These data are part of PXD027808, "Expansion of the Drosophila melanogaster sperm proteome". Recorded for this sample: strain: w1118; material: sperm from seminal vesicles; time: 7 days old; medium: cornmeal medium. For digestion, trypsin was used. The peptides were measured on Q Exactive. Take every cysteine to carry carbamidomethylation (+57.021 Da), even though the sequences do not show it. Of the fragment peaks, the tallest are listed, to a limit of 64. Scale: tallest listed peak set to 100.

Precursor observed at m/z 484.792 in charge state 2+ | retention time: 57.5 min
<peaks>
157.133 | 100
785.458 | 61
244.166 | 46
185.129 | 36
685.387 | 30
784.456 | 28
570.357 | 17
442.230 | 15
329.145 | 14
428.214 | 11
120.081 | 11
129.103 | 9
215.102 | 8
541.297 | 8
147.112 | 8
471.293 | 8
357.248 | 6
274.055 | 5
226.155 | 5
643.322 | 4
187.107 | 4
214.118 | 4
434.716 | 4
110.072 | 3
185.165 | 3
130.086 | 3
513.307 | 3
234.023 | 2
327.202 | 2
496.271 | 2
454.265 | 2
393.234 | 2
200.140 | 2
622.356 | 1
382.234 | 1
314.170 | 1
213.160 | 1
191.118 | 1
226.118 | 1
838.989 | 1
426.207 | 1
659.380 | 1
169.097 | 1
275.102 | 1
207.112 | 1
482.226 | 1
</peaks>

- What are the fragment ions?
  129.103 (y1-H2O), 130.086 (y1-NH3), 147.112 (y1), 157.133 (a2), 185.129 (b2), 185.165 (internal IV-CO), 187.107 (internal VD-CO), 213.160 (internal IV), 214.118 (internal VN), 215.102 (internal VD), 226.155 (y2-H2O), 244.166 (y2), 314.170 (internal VDV), 327.202 (internal VNL), 329.145 (internal DVN), 357.248 (y3), 428.214 (internal VDVN), 442.230 (internal DVNL), 454.265 (y4-NH3), 471.293 (y4), 570.357 (y5), 685.387 (y6), 784.456 (y7)

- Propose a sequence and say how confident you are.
  AIVDVNLPK
Probability correct: 99%

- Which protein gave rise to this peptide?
  Dynein, axonemal, heavy chain 3, isoform D (Dnah3, Q9VZ77), residues 1861 to 1869.

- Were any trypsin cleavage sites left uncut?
  It has none.

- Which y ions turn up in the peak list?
  y1, y2, y3, y4, y5, y6 and y7.